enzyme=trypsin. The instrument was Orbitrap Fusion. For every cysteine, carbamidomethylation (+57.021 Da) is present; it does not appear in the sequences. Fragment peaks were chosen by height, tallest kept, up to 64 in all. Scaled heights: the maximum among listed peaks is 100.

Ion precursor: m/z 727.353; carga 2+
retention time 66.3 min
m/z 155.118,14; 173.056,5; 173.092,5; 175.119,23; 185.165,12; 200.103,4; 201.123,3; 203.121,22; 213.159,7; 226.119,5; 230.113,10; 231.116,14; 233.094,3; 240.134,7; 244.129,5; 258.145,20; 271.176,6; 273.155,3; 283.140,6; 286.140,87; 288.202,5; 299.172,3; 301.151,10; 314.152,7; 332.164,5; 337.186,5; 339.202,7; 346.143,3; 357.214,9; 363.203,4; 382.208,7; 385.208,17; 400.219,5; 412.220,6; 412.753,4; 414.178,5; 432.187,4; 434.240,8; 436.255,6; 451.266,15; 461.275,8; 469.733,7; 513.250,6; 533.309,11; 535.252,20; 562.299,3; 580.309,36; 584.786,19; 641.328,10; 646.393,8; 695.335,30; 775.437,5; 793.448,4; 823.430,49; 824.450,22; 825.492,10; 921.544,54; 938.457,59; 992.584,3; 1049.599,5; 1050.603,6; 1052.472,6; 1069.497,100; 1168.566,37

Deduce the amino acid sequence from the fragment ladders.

Precursor at m/z 727.353 and 2+, hence neutral mass 1452.691 Da.

From a start of water plus a proton (19.018), the y ions read from the C-terminal end:
y1 175.119: +156.101 = R
y2 288.202: +113.083 = L/I
y3 451.266: +163.064 = Y
y4 580.309: +129.043 = E
y5 695.335: +115.026 = D
y6 823.430: +128.095 = K
y7 938.457: +115.027 = D
y8 1069.497: +131.040 = M
y9 1168.566: +99.069 = V
Subtracting the last y ion from MH+: 285.13 = a gap, perhaps E + R, or V + W

b ladder, read from the N-terminal end, beginning with a proton (1.007):
b2 173.056: +172.049 = a gap, perhaps D + G
b3 286.140: +113.084 = L/I
b4 385.208: +99.068 = V

So far the sequence reads (172.049 Da)LVMDKDEYLR, with masses in place of the unread parts. Any L could be I.

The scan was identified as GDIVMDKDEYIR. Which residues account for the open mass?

- GD: calculated 172.048, observed 172.049
Peptide mass: 1452.692 Da (calculated).

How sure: confident
Interpreted peaks:
b2 173.056
y1 175.119
IV-CO internal 185.165
VM-CO internal 203.121
IV internal 213.159
VM internal 231.116
DK internal 244.129
a3 258.145
y2-NH3 271.176
b3 286.140
y2 288.202
VMD internal 346.143
a4 357.214
b4 385.208
y6²⁺ 412.220
y3-NH3 434.240
y3 451.266
y7²⁺ 469.733
y8²⁺ 535.252
y4-H2O 562.299
y4 580.309
y9²⁺ 584.786
y10²⁺ 641.328
y5 695.335
y6 823.430
y7 938.457
y8-NH3 1052.472
y8 1069.497
y9 1168.566